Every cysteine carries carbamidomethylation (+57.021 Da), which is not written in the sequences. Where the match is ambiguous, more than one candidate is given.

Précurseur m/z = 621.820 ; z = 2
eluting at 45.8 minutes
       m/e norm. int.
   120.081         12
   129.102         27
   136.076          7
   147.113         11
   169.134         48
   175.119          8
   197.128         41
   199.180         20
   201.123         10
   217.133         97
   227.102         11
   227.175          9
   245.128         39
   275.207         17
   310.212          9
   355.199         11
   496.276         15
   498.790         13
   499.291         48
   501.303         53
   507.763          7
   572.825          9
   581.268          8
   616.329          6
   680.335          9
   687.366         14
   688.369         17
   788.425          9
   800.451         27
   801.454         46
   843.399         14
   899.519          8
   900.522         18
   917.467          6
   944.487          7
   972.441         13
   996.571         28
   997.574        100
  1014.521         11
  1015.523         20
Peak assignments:
y1+ +R 175.119
y7+ 788.425
y8+ +E 917.467
y9+ +P 1014.521
y9++ 507.763
a2+ 201.123
Best candidate: DIPEGQILSDR
Match confidence: probable
Alternative assignments: none in contention
Mods: none; Theoretical neutral mass: 1241.6252 Da; Matched intensity: 6%; Backbone bonds with an ion: 4 of 10; Residues the ladder does not order: D1-I2, G5-D10

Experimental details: Sample conditions: organism: Metallosphaera javensis and Candidatus Micrarchaeota ARM-1; material: whole cells; treatment: co-culture with symbiont ARM-1. The proteins were cleaved with trypsin. Instrument used: Orbitrap Exploris 480. Fragmentation used: HCD.